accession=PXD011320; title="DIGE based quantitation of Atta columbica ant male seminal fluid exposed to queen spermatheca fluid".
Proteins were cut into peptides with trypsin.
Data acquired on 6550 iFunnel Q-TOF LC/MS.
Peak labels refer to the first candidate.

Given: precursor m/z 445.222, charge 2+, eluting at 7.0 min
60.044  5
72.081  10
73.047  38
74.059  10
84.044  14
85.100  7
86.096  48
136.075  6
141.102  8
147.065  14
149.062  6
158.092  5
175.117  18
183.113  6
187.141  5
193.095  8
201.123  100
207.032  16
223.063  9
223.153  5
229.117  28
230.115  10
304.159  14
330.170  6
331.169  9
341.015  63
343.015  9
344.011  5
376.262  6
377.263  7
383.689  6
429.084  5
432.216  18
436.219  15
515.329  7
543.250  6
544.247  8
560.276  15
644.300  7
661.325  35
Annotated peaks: 175.117 y1 +R, 304.159 y2 +E, 432.216 y3 +Q, 560.276 y4 +Q, 661.325 y5 +T, 331.169 y5++, 229.117 b2 +DL, 330.170 b3 +T, 158.092 y1-NH3, 543.250 y4-NH3, 644.300 y5-NH3, 201.123 a2, 436.219 p-H2O++, 230.115 internal TQ, 74.059 T immonium, 84.044 E-H2O immonium, 86.096 L/I immonium
Leading candidate: DLTQQER
Match confidence: 0.98
Modifications: none; Calculated monoisotopic mass: 888.4301 Da; Explained intensity: 58%; Bonds covered: 5 of 6; Stretches of unproven order: D1-L2